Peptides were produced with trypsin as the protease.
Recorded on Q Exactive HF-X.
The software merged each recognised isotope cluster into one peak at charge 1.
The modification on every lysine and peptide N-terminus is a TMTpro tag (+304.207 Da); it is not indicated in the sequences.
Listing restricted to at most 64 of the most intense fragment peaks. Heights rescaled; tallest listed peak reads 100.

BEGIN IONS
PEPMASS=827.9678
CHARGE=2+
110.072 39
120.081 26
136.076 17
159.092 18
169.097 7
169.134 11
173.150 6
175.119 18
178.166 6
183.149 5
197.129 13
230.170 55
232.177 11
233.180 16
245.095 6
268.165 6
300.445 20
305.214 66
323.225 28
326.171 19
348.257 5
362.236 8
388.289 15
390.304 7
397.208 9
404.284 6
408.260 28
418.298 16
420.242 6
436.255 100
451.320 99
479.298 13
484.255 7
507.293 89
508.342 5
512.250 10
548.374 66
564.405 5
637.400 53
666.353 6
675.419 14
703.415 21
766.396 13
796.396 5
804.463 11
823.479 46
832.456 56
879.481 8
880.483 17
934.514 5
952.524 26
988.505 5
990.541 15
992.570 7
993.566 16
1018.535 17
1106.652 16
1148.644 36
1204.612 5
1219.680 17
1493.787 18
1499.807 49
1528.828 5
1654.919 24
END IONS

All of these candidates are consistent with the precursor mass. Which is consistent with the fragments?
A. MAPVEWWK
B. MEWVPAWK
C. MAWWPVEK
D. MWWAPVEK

It is A, MAPVEWWK. Matched b and y ions by option: 12 for A, 6 for B, 6 for C and 4 for D.

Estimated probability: 0.99
Marked peaks: y1+ (451.320); y2+ (637.400); y3+ (823.479); y4+ (952.524); y6+ (1148.644); y7+ (1219.680); b1+ (436.255); b2+ (507.293); b4+ (703.415); b5+ (832.456); b6+ (1018.535); b7+ (1204.612); y4-H2O+ (934.514); a1+ (408.260); a2+ (479.298); a4+ (675.419); a5+ (804.463); a6+ (990.541); parent+ (1654.919); AP internal (169.097); PV-CO internal (169.134); PV internal (197.129); APV internal (268.165); PVE internal (326.171); APVE internal (397.208); PVEW internal (512.250); imm W (159.092); cleaved tag (305.214)